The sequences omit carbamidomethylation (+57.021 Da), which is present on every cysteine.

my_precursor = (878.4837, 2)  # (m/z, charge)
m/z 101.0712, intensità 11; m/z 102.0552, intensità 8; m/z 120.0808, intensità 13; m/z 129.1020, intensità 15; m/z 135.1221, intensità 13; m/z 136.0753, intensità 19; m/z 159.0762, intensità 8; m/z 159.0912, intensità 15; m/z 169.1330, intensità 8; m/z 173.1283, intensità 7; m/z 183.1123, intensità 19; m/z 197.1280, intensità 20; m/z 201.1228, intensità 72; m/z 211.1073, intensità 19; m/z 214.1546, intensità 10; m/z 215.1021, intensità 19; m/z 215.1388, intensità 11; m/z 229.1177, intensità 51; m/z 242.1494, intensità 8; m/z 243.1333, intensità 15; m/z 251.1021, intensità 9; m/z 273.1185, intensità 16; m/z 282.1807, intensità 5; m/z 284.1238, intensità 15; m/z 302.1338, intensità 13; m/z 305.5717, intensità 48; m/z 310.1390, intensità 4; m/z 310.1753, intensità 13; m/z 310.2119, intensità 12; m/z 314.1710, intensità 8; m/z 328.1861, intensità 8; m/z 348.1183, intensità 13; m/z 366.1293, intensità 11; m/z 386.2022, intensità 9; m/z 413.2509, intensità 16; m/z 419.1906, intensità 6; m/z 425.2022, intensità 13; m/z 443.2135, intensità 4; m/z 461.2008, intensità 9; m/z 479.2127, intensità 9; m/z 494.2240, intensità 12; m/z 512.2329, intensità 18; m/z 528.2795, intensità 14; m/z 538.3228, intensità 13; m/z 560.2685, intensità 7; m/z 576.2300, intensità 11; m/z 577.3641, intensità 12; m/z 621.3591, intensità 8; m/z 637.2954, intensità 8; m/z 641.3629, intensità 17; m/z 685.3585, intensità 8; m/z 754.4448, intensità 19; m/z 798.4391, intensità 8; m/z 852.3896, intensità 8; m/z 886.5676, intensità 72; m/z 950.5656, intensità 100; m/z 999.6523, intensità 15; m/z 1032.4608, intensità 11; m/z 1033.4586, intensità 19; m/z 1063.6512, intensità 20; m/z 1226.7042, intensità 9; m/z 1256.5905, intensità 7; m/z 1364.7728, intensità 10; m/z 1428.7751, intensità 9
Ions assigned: {"y3 +M(ox)IK(+6)": 413.2509, "y4 +D": 528.2795, "y5 +L": 641.3629, "y6 +I": 754.4448, "y8 +PV": 950.5656, "y9 +L": 1063.6512, "y10 +Y": 1226.7042, "y12 +DS": 1428.7751, "b2 +EV": 229.1177, "b3 +V": 328.1861, "b4 +D": 443.2135, "y1-H2O": 135.1221, "y5-CH4SO": 577.3641, "y8-CH4SO": 886.5676, "y9-CH4SO": 999.6523, "y12-CH4SO": 1364.7728, "b2-H2O": 211.1073, "b3-H2O": 310.1753, "b4-H2O": 425.2022, "b5-H2O": 512.2329, "a1": 102.0552, "a2": 201.1228, "int. PV-CO": 169.1330, "int. PV": 197.1280, "int. VD": 215.1021, "int. SY": 251.1021, "int. VDS-H2O": 284.1238, "int. VDS": 302.1338, "int. LPV": 310.2119, "int. VVD": 314.1710, "int. DSY-H2O": 348.1183, "int. DSY": 366.1293, "int. DSYL": 479.2127, "int. PVILD": 538.3228, "int. PVILDM(ox)": 685.3585, "Imm-Y": 136.0753}
Candidate peptides: {"EVVDSYLPVILDM(ox)IK(+6)": "99%"}
Modified residues: oxidation on M13 and a heavy SILAC label on K15 | Cleavages seen: 10 of 14 | Organism: Mus musculus | Measured neutral mass: 1754.953 Da

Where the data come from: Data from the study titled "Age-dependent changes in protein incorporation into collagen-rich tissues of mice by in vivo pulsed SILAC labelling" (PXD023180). Species: Mus musculus. Male mice were fed a heavy-lysine SILAC diet for 3-week pulses at different ages (weaning to 7 weeks, with or without a 3-week light chase; 12–15 weeks; 42–45 weeks). The study measured new protein incorporation into cartilage, bone, skin and plasma to follow proteome turnover during skeletal growth and ageing. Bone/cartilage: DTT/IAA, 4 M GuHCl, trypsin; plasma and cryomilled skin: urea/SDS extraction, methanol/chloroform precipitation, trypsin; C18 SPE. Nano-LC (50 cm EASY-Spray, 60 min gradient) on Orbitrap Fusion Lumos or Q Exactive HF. Conditions of this sample: treatment: pulsed SILAC heavy lysine diet. Cleavage enzyme: trypsin. The fragments were produced by HCD.